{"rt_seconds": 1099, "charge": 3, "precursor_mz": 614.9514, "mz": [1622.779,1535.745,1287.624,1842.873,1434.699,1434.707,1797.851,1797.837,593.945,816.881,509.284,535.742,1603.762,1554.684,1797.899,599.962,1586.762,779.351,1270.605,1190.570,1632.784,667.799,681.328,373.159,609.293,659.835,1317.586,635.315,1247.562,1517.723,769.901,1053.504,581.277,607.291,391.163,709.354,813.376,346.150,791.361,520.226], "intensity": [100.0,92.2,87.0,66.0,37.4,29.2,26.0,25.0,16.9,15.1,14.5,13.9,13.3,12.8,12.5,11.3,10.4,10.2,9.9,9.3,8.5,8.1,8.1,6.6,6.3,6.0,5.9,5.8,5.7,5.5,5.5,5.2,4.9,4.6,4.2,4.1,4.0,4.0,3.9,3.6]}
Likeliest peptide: [Carbamidomethyl]-YSTFPHRSEGDYGAAK
Conf.: 85%
Molecular formula: C81H115N23O27 | Theoretical neutral mass: 1841.8333 Da | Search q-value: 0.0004 | Neutral mass: 1841.832 Da
Interpreted peaks:
| m/z | ion |
|---|---|
| 391.163 | b(3)-18 |
| 509.284 | y(5) |
| 635.315 | y(12)-18(2+) |
| 667.799 | b(11)(2+) |
| 681.328 | y(7) |
| 1053.504 | y(10) |
| 1190.570 | y(11) |
| 1270.605 | y(12)-17 |
| 1287.624 | y(12) |
| 1434.699 | y(13) |
| 1517.723 | y(14)-18 |
| 1535.745 | y(14) |
| 1554.684 | b(13) |
| 1622.779 | y(15) |
| 1842.873 | parent |

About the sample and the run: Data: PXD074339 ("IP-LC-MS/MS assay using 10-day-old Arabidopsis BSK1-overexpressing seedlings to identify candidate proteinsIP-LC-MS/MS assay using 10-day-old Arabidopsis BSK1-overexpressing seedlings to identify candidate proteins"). The sample analysed here came from Arabidopsis thaliana. The sample: material: seedlings; time: 10 days; extract: anti-GFP immunoprecipitation. Protease used: trypsin. The spectra come from timsTOF Pro, and fragmentation was by CID.